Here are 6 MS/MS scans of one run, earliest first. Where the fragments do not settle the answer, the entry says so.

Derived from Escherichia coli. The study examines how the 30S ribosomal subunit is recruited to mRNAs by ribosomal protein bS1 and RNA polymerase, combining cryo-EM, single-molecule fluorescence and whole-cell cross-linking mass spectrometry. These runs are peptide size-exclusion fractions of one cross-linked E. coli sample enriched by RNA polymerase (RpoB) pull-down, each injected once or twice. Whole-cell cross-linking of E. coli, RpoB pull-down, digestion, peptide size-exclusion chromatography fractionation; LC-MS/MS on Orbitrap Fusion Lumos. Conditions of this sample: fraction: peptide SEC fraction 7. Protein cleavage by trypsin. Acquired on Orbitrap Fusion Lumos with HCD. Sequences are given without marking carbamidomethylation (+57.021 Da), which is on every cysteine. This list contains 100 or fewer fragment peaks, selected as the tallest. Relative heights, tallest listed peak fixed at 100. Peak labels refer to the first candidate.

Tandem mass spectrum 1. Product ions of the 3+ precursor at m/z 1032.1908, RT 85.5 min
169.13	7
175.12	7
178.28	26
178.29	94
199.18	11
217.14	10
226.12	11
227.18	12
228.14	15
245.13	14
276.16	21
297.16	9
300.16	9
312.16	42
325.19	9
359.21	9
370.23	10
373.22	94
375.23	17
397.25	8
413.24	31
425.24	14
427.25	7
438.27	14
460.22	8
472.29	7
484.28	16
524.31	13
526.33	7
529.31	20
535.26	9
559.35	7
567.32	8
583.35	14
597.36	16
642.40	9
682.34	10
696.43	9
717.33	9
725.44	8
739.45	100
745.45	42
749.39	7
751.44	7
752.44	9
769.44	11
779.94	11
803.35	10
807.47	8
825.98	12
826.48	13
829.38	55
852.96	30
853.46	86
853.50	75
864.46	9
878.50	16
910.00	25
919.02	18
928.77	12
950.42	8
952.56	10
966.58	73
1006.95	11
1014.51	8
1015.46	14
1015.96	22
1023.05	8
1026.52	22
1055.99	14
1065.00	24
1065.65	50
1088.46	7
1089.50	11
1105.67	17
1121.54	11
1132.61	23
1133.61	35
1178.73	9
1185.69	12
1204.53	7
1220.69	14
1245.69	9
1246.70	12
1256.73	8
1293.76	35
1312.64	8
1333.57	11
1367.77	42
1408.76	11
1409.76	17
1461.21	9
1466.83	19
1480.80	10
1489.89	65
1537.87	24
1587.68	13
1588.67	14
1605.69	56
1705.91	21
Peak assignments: 373.22 (y3 +PSR(+14.02)) | 472.29 (y4 +V) | 529.31 (y5 +G) | 642.40 (y6 +L) | 739.45 (y7 +P) | 370.23 (y7++) | 853.50 (y8 +N) | 427.25 (y8++) | 966.58 (y9 +L) | 1065.65 (y10 +V) | 1178.73 (y11 +I) | 1293.76 (y12 +D) | 1489.89 (y14 +PV) | 745.45 (y14++) | 1133.61 (y21++) | 228.14 (b2 +IN) | 325.19 (b3 +P) | 438.27 (b4 +I) | 567.32 (b5 +E) | 682.34 (b6 +D) | 829.38 (b7 +M(+15.99)) | 1089.50 (b9 +PY) | 1204.53 (b10 +D) | 1333.57 (b11 +E) | 1605.69 (b14 +NGT) | 1587.68 (b14-H2O) | 1588.67 (b14-NH3) | 1026.52 (prec-NH3+++) | 312.16 (PVD internal) | 425.24 (PVDI internal) | 524.31 (PVDIV internal)
Sequence: INPIEDM(+15.99)PYDENGTPVDIVLNPLGVPSR(+14.02)
Estimated probability: 0.65

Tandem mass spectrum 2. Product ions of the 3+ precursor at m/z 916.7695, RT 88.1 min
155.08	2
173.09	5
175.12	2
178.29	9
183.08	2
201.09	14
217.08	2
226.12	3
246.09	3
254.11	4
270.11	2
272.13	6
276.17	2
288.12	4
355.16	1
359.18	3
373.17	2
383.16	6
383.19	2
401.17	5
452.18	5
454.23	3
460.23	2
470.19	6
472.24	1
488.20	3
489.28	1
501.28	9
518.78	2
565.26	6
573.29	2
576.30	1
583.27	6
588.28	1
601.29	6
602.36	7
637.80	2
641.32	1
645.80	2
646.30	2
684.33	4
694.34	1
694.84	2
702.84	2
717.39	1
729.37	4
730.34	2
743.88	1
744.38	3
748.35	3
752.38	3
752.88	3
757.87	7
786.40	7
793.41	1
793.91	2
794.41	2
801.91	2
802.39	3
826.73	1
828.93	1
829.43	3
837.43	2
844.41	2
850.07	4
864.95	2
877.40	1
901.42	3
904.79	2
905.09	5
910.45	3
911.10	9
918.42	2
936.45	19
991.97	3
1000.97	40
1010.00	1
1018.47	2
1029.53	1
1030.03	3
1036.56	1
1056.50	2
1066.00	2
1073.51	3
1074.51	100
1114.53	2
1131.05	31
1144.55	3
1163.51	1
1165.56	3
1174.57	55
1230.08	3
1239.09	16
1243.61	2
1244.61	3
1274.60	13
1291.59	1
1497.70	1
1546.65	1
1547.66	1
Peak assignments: 175.12 (y1 +R) | 489.28 (y5) | 602.36 (y6 +L) | 717.39 (y7 +D) | 1036.56 (y9 +RY) | 518.78 (y9++) | 576.30 (y10++ +D) | 684.33 (y12++ +SE) | 757.87 (y13++ +F) | 936.45 (y16++ +N(-17.03)LF) | 1000.97 (y17++ +E) | 1074.51 (y18++ +F) | 1131.05 (y19++ +L) | 1174.57 (y20++ +S) | 1239.09 (y21++ +E) | 1274.60 (y22++ +A) | 850.07 (y22+++) | 201.09 (b2 +EA) | 272.13 (b3 +A) | 401.17 (b4 +E) | 488.20 (b5 +S) | 601.29 (b6 +L) | 748.35 (b7 +F) | 877.40 (b8 +E) | 1497.70 (y13-NH3) | 991.97 (y17-H2O++) | 1066.00 (y18-NH3++) | 1165.56 (y20-H2O++) | 1230.08 (y21-H2O++) | 183.08 (b2-H2O) | 254.11 (b3-H2O) | 383.16 (b4-H2O) | 470.19 (b5-H2O) | 583.27 (b6-H2O) | 730.34 (b7-H2O) | 173.09 (a2) | 373.17 (a4) | 573.29 (a6) | 911.10 (prec-NH3+++) | 217.08 (ES internal) | 270.11 (AES-H2O internal) | 288.12 (AES internal)
Sequence: EAAESLFEN(-17.03)LFFSEDRYDLSAVGR
Estimated probability: 0.70

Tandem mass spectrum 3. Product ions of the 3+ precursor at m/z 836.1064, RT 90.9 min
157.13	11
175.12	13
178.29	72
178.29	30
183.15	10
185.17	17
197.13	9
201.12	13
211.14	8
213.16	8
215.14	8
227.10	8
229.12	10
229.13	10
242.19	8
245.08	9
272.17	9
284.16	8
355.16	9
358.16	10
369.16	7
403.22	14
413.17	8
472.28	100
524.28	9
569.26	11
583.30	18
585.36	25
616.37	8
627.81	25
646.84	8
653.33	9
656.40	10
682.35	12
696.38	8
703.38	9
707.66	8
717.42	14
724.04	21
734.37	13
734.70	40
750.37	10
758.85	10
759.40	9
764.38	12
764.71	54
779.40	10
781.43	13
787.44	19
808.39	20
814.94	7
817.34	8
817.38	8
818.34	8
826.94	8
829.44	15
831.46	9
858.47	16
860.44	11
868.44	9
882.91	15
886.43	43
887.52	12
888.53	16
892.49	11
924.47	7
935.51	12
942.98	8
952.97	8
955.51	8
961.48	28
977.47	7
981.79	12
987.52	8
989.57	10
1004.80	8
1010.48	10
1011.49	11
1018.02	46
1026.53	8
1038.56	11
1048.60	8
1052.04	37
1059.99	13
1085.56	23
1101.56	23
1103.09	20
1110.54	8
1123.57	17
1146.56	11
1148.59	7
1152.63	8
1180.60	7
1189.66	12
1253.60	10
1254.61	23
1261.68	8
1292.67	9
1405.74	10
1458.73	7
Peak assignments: 472.28 (y4) | 585.36 (y5 +L) | 787.44 (y6 +W(+15.99)) | 858.47 (y7 +A) | 1101.56 (y9 +DQ) | 935.51 (b8) | 1048.60 (b9 +L) | 1292.67 (b11 +DE) | 646.84 (b11++) | 1405.74 (b12 +L) | 703.38 (b12++) | 860.44 (b15++ +DQA) | 961.48 (b16++ +W(+15.99)) | 1018.02 (b17++ +L) | 1180.60 (b20++ +PVE) | 826.94 (y14-H2O++) | 952.97 (b16-NH3++) | 157.13 (a2) | 358.16 (LDE internal)
Sequence: AIHTLWNVLDELDQAW(+15.99)LPVEK
Estimated probability: 0.40

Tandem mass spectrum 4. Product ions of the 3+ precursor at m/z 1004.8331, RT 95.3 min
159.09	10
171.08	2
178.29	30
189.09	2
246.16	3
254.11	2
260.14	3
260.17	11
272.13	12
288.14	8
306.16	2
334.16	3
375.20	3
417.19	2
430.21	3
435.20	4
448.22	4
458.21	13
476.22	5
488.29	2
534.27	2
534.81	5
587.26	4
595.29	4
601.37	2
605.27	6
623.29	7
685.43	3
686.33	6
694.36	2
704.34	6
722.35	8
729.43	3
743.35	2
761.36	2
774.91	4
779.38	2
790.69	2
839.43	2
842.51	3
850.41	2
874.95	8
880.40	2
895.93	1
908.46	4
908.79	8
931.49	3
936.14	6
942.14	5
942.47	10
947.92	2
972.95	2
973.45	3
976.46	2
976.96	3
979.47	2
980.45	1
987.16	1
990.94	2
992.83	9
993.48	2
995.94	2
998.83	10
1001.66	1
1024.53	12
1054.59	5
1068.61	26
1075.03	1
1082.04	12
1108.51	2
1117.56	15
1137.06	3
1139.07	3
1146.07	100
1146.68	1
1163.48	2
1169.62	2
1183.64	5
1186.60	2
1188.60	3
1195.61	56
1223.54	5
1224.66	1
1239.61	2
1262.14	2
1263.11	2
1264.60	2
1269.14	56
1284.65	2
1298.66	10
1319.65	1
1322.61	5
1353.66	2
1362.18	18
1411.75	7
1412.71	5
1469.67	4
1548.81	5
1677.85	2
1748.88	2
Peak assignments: 246.16 (y2 +AR) | 375.20 (y3 +D(+14.02)) | 488.29 (y4 +I) | 601.37 (y5 +I) | 729.43 (y6 +Q) | 842.51 (y7 +I) | 1068.61 (y9 +PE) | 534.81 (y9++) | 1183.64 (y10 +D) | 1298.66 (y11 +D) | 1411.75 (y12 +I) | 1548.81 (y13 +H) | 774.91 (y13++) | 1677.85 (y14 +E) | 839.43 (y14++) | 1748.88 (y15 +A) | 874.95 (y15++) | 931.49 (y16++ +L) | 1024.53 (y17++ +W) | 1082.04 (y18++ +D) | 1117.56 (y19++ +A) | 1146.07 (y20++ +G) | 1195.61 (y21++ +V) | 1269.14 (y22++ +F) | 1362.18 (y23++ +W) | 908.46 (y23+++) | 1412.71 (y24++ +T) | 942.14 (y24+++) | 189.09 (b2 +ST) | 476.22 (b4 +TW) | 623.29 (b5 +F) | 722.35 (b6 +V) | 779.38 (b7 +G) | 850.41 (b8 +A) | 1264.60 (b11 +DWL) | 972.95 (b17++) | 1263.11 (b22++) | 1319.65 (b23++ +I) | 1186.60 (y21-H2O++) | 1353.66 (y23-NH3++) | 171.08 (b2-H2O) | 272.13 (b3-H2O) | 458.21 (b4-H2O) | 605.27 (b5-H2O) | 704.34 (b6-H2O) | 761.36 (b7-H2O) | 448.22 (a4) | 595.29 (a5) | 694.36 (a6) | 998.83 (prec-H2O+++) | 260.14 (TW-CO internal) | 288.14 (TW internal) | 306.16 (WF-CO internal) | 334.16 (WF internal) | 417.19 (TWF-H2O internal) | 435.20 (TWF internal) | 534.27 (TWFV internal) | 159.09 (W immonium) | 908.79 (y23+++ M+1) | 942.47 (y24+++ M+1) | 973.45 (b17++ M+1)
Sequence: STTWFVGADWLAEHIDDPEIQIID(+14.02)AR
Estimated probability: 0.70
Other candidates: STTWFVGADWLAEHIDDPEIQIIDAR(+14.02), probability 0.20
Species: Escherichia coli

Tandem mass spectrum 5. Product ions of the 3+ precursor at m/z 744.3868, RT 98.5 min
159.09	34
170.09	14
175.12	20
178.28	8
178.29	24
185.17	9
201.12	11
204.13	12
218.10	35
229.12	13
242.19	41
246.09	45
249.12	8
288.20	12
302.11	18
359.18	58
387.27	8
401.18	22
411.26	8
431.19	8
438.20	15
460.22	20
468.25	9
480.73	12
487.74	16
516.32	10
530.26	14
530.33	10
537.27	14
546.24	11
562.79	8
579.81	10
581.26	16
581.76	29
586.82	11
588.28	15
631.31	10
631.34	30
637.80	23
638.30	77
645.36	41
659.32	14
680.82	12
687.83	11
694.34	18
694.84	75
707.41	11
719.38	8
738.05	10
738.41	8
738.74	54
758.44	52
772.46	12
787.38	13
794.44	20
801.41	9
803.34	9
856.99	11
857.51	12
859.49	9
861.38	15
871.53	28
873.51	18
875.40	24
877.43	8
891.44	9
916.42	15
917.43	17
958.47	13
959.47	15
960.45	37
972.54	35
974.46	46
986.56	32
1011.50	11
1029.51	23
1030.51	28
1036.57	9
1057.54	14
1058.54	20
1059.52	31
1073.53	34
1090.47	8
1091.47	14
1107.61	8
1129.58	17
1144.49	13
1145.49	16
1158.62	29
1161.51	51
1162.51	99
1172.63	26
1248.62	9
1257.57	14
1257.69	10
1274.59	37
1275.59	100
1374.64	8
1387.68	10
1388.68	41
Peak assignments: 175.12 (y1 +R) | 288.20 (y2 +I) | 387.27 (y3 +V) | 530.33 (y4 +E(+14.02)) | 645.36 (y5 +D) | 758.44 (y6 +L) | 871.53 (y7 +I) | 986.56 (y8 +D) | 1172.63 (y9 +W) | 586.82 (y9++) | 861.38 (b7) | 431.19 (b7++) | 960.45 (b8 +V) | 480.73 (b8++) | 1059.52 (b9 +V) | 530.26 (b9++) | 680.82 (b11++ +WD) | 159.09 (W immonium)
Sequence: M(+15.99)VEREEAVVWDILDE(+14.02)VIR
Estimated probability: 0.20
Other candidates: M(+15.99)VEREE(+14.02)AVVWDILDEVIR, probability 0.15; M(+15.99)VE(+14.02)REEAVVWDILDEVIR, probability 0.15; M(+15.99)VERE(+14.02)EAVVWDILDEVIR, probability 0.15

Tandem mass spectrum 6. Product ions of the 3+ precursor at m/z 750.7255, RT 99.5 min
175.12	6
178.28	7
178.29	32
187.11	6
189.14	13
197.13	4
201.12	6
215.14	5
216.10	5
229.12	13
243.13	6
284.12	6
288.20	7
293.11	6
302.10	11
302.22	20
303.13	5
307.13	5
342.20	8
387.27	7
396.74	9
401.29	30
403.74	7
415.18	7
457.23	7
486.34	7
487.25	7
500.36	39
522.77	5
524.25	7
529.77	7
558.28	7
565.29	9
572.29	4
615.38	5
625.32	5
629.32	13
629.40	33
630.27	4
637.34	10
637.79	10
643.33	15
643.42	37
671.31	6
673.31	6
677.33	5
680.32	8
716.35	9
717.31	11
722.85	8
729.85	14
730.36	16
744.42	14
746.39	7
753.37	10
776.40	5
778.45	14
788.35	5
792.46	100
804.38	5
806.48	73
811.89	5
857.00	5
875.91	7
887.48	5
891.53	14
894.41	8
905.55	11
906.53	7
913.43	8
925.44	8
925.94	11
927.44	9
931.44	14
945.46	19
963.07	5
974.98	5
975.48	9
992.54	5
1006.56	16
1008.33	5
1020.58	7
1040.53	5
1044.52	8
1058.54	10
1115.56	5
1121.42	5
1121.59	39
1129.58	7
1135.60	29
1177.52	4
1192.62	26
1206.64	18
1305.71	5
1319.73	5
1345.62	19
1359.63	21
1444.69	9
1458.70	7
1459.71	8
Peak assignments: 189.14 (y1 +R(+14.02)) | 302.22 (y2 +L) | 401.29 (y3 +V) | 500.36 (y4 +V) | 629.40 (y5 +E) | 792.46 (y6 +Y) | 396.74 (y6++) | 891.53 (y7 +V) | 1006.56 (y8 +D) | 1121.59 (y9 +D) | 1192.62 (y10 +A) | 1305.71 (y11 +L) | 229.12 (b2 +LD) | 342.20 (b3 +L) | 572.29 (b5 +D(+14.02)T) | 643.33 (b6 +A) | 730.36 (b7 +S) | 945.46 (b9 +SQ) | 1058.54 (b10 +L) | 1129.58 (b11 +A) | 1359.63 (b13 +DD) | 1458.70 (b14 +V) | 625.32 (b6-H2O) | 927.44 (b9-H2O) | 1040.53 (b10-H2O) | 201.12 (a2) | 215.14 (LD(+14.02)-CO internal) | 216.10 (SQ internal) | 243.13 (LD(+14.02) internal) | 293.11 (YE internal) | 302.10 (ADD internal) | 303.13 (SSQ internal) | 415.18 (LADD internal) | 1459.71 (b14 M+1)
Sequence: LDLD(+14.02)TASSQLADDVYEVVLR(+14.02)
Estimated probability: 0.45
Other candidates: LDLD(+14.02)TASSQLADDVYE(+14.02)VVLR, probability 0.05